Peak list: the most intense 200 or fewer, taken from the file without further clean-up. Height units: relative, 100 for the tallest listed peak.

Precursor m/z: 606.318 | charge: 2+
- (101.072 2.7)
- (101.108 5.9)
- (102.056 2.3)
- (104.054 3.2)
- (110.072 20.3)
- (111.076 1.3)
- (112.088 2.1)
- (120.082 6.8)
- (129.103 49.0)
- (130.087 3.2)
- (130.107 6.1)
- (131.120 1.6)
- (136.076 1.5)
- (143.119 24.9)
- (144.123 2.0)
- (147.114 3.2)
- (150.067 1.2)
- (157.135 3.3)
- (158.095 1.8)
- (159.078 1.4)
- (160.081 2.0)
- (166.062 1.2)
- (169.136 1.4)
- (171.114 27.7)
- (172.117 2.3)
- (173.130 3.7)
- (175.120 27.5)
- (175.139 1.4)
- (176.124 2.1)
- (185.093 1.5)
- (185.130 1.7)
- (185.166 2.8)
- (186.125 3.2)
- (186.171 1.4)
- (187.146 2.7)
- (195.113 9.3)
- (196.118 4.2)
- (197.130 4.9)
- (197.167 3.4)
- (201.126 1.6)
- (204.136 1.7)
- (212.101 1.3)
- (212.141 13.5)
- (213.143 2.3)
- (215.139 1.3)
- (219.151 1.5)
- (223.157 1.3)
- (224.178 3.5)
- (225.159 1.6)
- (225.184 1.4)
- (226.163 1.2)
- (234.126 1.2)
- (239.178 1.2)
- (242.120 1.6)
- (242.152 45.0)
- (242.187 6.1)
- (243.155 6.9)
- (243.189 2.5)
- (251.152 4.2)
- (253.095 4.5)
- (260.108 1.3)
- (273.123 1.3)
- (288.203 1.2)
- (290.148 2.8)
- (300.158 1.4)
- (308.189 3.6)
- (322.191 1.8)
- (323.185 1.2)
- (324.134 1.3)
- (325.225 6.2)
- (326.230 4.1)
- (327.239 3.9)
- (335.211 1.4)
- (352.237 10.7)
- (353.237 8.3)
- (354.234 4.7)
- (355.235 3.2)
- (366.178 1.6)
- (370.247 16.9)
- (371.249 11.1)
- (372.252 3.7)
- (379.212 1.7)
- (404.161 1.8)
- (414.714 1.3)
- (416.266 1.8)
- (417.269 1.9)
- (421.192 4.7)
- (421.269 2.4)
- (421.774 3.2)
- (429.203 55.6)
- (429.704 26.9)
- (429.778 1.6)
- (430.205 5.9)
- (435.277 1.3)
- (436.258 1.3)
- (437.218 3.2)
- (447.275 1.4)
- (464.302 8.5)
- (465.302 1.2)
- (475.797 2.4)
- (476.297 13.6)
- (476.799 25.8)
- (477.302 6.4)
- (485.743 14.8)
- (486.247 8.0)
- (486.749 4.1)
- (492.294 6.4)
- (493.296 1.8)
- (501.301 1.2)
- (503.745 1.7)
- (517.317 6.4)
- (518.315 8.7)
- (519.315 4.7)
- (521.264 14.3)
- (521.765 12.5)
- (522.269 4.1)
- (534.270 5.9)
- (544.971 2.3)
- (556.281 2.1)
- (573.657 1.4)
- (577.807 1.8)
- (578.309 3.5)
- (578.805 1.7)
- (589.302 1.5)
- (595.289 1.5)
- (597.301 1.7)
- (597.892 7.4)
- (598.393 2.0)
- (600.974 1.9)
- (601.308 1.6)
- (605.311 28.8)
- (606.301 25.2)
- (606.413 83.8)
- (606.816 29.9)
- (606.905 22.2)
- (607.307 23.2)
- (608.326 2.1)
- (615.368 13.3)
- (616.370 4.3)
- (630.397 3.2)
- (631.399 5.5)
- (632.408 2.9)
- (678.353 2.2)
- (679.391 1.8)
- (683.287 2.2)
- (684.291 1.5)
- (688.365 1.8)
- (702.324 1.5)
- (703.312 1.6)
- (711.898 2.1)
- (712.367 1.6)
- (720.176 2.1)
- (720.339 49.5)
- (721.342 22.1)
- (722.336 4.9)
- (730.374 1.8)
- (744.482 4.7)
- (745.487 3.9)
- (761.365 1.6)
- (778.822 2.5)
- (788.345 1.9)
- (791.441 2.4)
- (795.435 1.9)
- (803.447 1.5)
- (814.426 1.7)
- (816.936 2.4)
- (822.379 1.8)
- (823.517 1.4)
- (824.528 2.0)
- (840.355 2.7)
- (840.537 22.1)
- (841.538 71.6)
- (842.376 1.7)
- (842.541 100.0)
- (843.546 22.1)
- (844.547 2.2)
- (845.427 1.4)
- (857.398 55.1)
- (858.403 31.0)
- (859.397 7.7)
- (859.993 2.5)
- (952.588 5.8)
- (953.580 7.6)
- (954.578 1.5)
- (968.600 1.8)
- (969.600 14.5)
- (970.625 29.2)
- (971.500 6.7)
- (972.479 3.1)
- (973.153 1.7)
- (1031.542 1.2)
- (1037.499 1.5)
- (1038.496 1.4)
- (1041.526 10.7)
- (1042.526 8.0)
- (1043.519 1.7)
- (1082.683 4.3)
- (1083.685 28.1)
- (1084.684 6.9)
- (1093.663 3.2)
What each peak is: 175.120 [y1] | 290.148 [y2] | 421.192 [y3] | 534.270 [y4] | 720.339 [y6] | 857.398 [y7] | 429.203 [y7²⁺] | 485.743 [y8²⁺] | 1041.526 [y9] | 521.264 [y9²⁺] | 577.807 [y10²⁺] | 171.114 [b2] | 242.152 [b3] | 492.294 [b5] | 678.353 [b7] | 791.441 [b8] | 158.095 [y1-NH3] | 273.123 [y2-NH3] | 404.161 [y3-NH3] | 702.324 [y6-H2O] | 703.312 [y6-NH3] | 143.119 [a2] | 464.302 [a5] | 300.158 [internal DAL] | 322.191 [internal ALH] | 324.134 [internal HDA] | 366.178 [internal LHD] | 435.277 [internal LALH] | 437.218 [internal ALHD] | 104.054 [imm. M] | 110.072 [imm. H] | 112.088 [imm. R-NH3] | 111.076 [imm. H 13C] | 144.123 [a2 13C] | 172.117 [b2 13C] | 176.124 [y1 13C] | 243.155 [b3 13C] | 429.704 [y7²⁺ 13C] | 430.205 [y7²⁺ 13C2] | 465.302 [a5 13C] | 486.247 [y8²⁺ 13C] | 486.749 [y8²⁺ 13C2] | 493.296 [b5 13C] | 521.765 [y9²⁺ 13C] | 522.269 [y9²⁺ 13C2] | 721.342 [y6 13C] | 858.403 [y7 13C] | 1042.526 [y9 13C]
Best match: GLALHDALMDR
Match confidence: near certain
Elemental formula: C51H86N16O16S | Calculated monoisotopic mass: 1210.6128 Da | Intensity explained: 35% | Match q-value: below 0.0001 | Protein: Electron transfer flavoprotein-ubiquinone oxidoreductase (C3Y92_01770, A0A4P6HHS5) | Precursor neutral mass: 1210.621 Da | Order not fixed by the main ion series: D6-A7
Apparently also in the isolation window: KLQPLLTQLR (2+), giving 242.187 [b2] | 288.203 [y2] | 370.247 [b3] | 416.266 [y3] | 630.397 [y5] | 840.537 [y7] | 968.600 [y8]

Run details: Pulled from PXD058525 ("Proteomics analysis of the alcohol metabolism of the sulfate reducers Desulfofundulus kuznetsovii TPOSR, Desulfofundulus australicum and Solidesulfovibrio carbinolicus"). The peptides come from proteins digested with trypsin. Instrument: Orbitrap Exploris 480; fragmentation: HCD.